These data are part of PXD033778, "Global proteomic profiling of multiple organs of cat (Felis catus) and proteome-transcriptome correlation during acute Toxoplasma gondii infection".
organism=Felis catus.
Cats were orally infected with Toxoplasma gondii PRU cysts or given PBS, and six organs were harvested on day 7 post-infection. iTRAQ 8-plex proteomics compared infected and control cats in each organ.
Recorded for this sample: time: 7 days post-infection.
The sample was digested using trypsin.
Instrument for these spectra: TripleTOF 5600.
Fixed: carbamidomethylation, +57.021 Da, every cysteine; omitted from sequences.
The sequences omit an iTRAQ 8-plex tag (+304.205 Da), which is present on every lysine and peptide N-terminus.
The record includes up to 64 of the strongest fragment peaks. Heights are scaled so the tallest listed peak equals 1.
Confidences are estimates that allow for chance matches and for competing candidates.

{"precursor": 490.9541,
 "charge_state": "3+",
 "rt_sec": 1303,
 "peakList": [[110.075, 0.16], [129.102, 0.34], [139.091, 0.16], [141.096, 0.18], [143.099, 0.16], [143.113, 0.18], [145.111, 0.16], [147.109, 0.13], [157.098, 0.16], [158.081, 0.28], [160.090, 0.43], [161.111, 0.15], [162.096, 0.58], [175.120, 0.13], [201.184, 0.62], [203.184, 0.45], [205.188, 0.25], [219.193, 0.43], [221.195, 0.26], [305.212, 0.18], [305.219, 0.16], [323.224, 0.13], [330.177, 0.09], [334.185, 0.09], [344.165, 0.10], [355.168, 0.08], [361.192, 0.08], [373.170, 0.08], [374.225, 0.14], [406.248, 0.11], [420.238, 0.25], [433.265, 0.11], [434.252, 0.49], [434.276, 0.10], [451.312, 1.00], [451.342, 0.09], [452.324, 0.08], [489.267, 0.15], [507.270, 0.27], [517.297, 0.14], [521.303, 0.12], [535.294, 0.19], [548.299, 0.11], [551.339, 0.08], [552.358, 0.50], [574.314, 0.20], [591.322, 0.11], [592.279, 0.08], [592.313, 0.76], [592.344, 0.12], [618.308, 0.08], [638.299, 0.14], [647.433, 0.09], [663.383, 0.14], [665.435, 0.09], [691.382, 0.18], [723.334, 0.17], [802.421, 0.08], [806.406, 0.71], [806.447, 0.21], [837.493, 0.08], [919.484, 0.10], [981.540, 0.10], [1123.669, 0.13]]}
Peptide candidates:
  ETGVDLTK (prob. 0.99)
Calculated monoisotopic mass: 1469.8551 Da; Precursor error: -9.9 ppm; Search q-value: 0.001; Protein match: Stress-70 protein, mitochondrial (HSPA9, A0ABI7Z9Y6); Protein positions: 293-300; Precursor neutral mass: 1469.840 Da
Ion assignments:
  451.312 y1
  552.358 y2
  665.435 y3
  434.252 b1
  535.294 b2
  592.313 b3
  691.382 b4
  806.406 b5
  919.484 b6
  647.433 y3-H2O
  663.383 a4